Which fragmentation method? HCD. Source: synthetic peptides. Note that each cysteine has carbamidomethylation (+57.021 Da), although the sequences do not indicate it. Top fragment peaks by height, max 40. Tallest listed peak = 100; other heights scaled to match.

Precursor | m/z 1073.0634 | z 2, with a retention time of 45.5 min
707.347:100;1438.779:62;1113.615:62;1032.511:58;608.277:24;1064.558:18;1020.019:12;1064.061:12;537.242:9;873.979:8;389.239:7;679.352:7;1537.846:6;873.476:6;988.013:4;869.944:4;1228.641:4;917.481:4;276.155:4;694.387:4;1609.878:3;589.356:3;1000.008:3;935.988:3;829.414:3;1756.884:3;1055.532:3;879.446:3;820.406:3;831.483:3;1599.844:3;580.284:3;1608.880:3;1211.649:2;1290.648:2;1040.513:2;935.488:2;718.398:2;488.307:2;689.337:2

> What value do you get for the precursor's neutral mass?
The value is 2144.112 Da, the product of (m/z − 1.00728) and 2.

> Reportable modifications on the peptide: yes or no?
No, nothing to report.

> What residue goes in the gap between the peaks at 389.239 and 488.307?
The peaks are 99.068 apart, matching valine (V) with residue mass 99.068.

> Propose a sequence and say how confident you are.
AVGGDHAVPLDPGQLETVLEK (secure, 99%)

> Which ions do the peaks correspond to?
  276.16 y2
  389.24 y3
  488.31 y4
  537.24 b6
  580.28 a7
  589.36 y5
  608.28 b7
  679.35 a8
  689.34 b8-H2O
  707.35 b8
  718.40 y6
  820.41 b17-H2O++
  829.41 b17++
  831.48 y7
  869.94 b18-H2O++
  873.48 y16++
  873.98 y16++ iso1
  917.48 b10
  935.49 b19++
  935.99 b19++ iso1
  988.01 y19++
  1000.01 b20++
  1032.51 b11
  1064.06 parent-H2O++
  1064.56 parent-NH3++
  1113.62 y10
  1228.64 y11
  1438.78 y13
  1537.85 y14
  1608.88 y15
  1609.88 y15 iso1
  1756.88 b18